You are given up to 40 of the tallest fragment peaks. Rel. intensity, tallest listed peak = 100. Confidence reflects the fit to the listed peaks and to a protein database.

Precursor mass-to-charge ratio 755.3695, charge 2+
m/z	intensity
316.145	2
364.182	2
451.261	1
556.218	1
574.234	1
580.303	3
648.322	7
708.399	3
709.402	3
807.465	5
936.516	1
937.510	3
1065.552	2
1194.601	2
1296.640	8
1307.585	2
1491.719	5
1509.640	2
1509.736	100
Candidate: DVTEEEVKEIYR
Match confidence: 99%
Alternatives: none
Calculated mass: 1508.7359 Da
Matched intensity: 84%
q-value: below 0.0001
Fragment ions: b3+ at 316.145; y3+ at 451.261; b5-H2O+ at 556.218; b5+ at 574.234; y4+ at 580.303; y10++ at 648.322; y5+ at 708.399; y6+ at 807.465; y7+ at 936.516; y8+ at 1065.552; y9+ at 1194.601; parent+ at 1509.736

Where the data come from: Digestion protease: trypsin.